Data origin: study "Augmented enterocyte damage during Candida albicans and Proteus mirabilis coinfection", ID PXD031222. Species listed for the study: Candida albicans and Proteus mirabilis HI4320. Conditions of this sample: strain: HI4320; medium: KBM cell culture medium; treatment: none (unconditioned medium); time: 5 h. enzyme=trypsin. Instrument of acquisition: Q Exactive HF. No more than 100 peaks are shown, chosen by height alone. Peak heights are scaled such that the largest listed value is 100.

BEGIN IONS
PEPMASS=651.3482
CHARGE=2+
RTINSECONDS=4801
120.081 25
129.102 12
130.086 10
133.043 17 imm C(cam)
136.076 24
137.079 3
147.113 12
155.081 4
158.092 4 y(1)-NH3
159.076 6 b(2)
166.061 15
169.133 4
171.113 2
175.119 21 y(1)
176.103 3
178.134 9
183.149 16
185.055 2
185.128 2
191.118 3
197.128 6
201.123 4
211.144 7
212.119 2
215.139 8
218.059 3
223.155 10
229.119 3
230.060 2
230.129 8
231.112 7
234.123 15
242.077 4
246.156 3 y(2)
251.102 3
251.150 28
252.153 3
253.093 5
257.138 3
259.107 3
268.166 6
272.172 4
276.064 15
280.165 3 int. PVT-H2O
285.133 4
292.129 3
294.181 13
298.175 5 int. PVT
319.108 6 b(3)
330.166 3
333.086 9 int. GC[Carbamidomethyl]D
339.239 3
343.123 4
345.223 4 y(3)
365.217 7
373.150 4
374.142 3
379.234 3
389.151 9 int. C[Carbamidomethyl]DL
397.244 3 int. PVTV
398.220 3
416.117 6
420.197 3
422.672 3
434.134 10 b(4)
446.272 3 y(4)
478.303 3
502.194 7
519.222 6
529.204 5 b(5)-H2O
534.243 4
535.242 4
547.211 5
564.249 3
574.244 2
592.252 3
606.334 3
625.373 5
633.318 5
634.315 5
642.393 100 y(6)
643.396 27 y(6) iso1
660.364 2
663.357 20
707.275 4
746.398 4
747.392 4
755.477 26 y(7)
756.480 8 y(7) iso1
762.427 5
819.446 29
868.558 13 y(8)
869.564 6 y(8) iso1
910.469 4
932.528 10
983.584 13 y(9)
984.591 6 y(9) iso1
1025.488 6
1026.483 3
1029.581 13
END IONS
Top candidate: TGC[Carbamidomethyl]DLLPVTVAR
ID confidence: high, 99%
Mods: carbamidomethylation on C3 | Formula: C55H96N16O18S | Explained intensity: 37% | Source protein: 4-hydroxy-tetrahydrodipicolinate synthase (dapA, B4EY78) | Order taken from the database: T1-G2, P7-V8
Looks chimeric with: ATTPLGVGGFGAVR (2+, m/z 651.86): y(6) 606.334, y(7) 663.357, y(8) 762.427, y(9) 819.446, y(10) 932.528, y(11) 1029.581